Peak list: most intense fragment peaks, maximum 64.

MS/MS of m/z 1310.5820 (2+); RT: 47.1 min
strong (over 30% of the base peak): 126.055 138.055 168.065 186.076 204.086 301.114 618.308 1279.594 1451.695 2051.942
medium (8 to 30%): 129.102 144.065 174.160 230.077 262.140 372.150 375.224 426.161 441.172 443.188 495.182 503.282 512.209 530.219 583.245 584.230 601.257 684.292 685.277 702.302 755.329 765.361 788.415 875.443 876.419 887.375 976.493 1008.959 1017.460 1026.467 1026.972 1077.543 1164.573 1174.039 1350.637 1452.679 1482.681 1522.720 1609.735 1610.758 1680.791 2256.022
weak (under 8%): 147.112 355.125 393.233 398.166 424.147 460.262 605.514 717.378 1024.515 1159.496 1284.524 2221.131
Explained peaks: y1 at 147.112, y2 at 262.140, y3 at 375.224, y4 at 503.282, y5 at 618.308, y6 at 717.378, y7 at 788.415, y8 at 875.443, y9 at 976.493, y10 at 1077.543, y11 at 1164.573, y12 at 1279.594, y13 at 1350.637, y14 at 1451.695, y15 at 1522.720, y17 at 1680.791, y18²⁺ at 876.419, b2 at 230.077, b3 at 301.114, b4 at 372.150, b5 at 443.188, b6 at 530.219, b7 at 601.257, b8 at 702.302, y1-H2O at 129.102, b4-NH3 at 355.125, b5-NH3 at 426.161, b6-H2O at 512.209, b7-H2O at 583.245, b7-NH3 at 584.230, b8-H2O at 684.292, b8-NH3 at 685.277, b9-H2O at 755.329, HexNAc fragment oxonium at 138.055, HexNAc fragment oxonium at 144.065, HexNAc-2H2O oxonium at 168.065, HexNAc-H2O oxonium at 186.076, HexNAc oxonium at 204.086, Y0²⁺ at 1026.467, Y0 at 2051.942, Y0²⁺+i at 1026.972
ID: DNAAASATADSTTSAVDQLDK, carrying O-linked sugar of composition HexNAc2Hex1 (+568.212 Da) at an undetermined site (confidence 90%)

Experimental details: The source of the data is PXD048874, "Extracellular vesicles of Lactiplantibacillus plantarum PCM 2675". Proteins carried in extracellular vesicles of the probiotic Lactiplantibacillus plantarum PCM 2675 were identified by shotgun proteomics. Vesicles were isolated from cells grown on MRS agar, and two biological replicates were analysed; there is no comparison group in this dataset. The sample: organism: Lactiplantibacillus plantarum; strain: PCM 2675; material: extracellular vesicles; medium: MRS agar. Proteolytic enzyme: trypsin. Source instrument: Q Exactive HF.